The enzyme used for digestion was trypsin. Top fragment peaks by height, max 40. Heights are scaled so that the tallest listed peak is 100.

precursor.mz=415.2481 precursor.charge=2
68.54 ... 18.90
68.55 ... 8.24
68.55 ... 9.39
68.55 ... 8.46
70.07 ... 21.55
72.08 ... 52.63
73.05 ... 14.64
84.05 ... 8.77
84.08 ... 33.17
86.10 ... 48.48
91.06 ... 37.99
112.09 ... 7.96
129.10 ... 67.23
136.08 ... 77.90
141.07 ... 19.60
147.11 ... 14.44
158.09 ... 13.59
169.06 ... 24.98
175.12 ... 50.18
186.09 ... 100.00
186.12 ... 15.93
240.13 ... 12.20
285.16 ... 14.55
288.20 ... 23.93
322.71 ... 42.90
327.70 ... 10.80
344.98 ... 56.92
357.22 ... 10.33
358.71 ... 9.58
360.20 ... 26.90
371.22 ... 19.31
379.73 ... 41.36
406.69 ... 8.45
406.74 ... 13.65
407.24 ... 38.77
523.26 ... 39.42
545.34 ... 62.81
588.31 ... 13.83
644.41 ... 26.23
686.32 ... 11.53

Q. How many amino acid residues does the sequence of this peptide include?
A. A total of 7 residues.

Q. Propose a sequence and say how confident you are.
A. ANVEKLR (prob. 98%)

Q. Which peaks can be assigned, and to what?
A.
* 72.08 = immonium V
* 84.05 = immonium E-H2O
* 84.08 = immonium K-NH3
* 86.10 = immonium L/I
* 112.09 = immonium R-NH3
* 158.09 = a2
* 169.06 = b2-NH3
* 175.12 = y1
* 186.09 = b2
* 285.16 = b3
* 288.20 = y2
* 322.71 = y5^2+
* 357.22 = internal VEK
* 371.22 = y6-NH3^2+
* 379.73 = y6^2+
* 406.74 = precursor-NH3^2+
* 545.34 = y4
* 644.41 = y5

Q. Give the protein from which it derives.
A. ATP synthase subunit alpha (atpA, P63675), residues 207 to 213.

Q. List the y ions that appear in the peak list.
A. y1, y2, y4, y5 and y6.

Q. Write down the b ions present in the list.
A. b2 and b3.